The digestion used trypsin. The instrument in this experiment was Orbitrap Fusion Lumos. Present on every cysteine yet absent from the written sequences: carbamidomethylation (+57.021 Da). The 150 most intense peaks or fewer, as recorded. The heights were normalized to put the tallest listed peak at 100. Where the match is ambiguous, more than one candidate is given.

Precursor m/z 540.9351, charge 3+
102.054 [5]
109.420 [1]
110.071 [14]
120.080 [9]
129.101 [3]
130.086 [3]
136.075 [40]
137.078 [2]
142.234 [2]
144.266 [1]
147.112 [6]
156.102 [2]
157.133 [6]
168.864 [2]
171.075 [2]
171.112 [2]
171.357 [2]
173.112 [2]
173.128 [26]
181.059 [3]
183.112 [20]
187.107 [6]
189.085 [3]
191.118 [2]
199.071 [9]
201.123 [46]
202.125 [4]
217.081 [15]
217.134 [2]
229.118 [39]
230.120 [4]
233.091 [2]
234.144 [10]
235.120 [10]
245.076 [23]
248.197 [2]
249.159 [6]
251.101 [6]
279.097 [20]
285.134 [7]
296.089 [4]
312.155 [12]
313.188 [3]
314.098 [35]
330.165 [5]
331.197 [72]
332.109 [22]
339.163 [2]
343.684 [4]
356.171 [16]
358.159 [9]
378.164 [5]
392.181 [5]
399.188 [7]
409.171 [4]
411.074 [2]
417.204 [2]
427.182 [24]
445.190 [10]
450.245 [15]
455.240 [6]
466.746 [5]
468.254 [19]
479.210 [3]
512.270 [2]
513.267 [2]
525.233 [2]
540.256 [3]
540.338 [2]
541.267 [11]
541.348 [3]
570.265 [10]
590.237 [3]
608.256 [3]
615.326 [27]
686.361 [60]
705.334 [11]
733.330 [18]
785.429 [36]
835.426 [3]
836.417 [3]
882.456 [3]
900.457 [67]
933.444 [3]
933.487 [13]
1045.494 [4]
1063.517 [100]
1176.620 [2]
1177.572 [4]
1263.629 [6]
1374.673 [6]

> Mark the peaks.
102.054: imm E, 110.071: imm H, 120.080: imm F, 129.101: y1-H2O, 130.086: y1-NH3, 136.075: imm Y, 137.078: imm Y 13C, 147.112: y1, 171.112: VA internal, 189.085: ES-CO internal, 199.071: ES-H2O internal, 201.123: a2, 202.125: a2 13C, 217.081: ES internal, 229.118: b2, 230.120: b2 13C, 234.144: y2, 235.120: HP internal, 245.076: DE internal, 251.101: YD-CO internal, 279.097: YD internal, 285.134: FH internal, 313.188: y3-H2O, 314.098: DES-H2O internal, 330.165: a3, 331.197: y3, 332.109: DES internal, 343.684: y6++, 356.171: AFH internal, 358.159: b3, 378.164: YDV internal, 392.181: IYD internal, 427.182: b4-H2O, 445.190: b4, 450.245: y4-H2O, 455.240: VAFH internal, 468.254: y4, 479.210: SIYD internal, 615.326: y5, 686.361: y6, 785.429: y7, 900.457: y8, 1063.517: y9, 1263.629: y11, 1374.673: y12-H2O

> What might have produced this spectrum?
LDESIYDVAFHPSK (very high)

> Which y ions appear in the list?
y1, y2, y3, y4, y5, y6, y7, y8, y9 and y11.